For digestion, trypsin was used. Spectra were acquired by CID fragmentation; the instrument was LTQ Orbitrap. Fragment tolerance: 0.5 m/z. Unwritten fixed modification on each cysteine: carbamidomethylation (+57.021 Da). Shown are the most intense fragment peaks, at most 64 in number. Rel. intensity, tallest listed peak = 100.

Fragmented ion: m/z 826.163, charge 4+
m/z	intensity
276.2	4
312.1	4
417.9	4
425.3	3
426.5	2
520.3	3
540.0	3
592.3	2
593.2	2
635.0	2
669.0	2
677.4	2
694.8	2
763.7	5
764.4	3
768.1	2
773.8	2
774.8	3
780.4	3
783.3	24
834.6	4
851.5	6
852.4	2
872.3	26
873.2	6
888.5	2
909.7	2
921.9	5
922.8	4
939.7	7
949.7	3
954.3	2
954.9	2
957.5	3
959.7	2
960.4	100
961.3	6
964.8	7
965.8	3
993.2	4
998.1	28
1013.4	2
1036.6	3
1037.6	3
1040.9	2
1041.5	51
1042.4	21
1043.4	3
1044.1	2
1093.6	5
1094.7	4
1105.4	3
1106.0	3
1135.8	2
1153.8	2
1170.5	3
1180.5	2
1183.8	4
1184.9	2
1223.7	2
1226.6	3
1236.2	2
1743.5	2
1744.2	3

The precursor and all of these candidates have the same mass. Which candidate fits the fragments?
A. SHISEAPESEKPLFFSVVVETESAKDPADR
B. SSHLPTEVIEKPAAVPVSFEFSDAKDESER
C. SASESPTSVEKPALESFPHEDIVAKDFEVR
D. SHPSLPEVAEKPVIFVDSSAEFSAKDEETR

SSHLPTEVIEKPAAVPVSFEFSDAKDESER, listed as B.

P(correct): 99%
Annotated peaks: b4 at 425.3, y4 at 520.3, y6 at 763.7, y7 at 834.6, y15 2+ at 872.3, y8 at 949.7, b9 at 964.8, b9 13C at 965.8, y9 at 1036.6, b10 at 1093.6, b10 13C at 1094.7, y20 2+ at 1105.4, y10 at 1183.8, y10 13C at 1184.9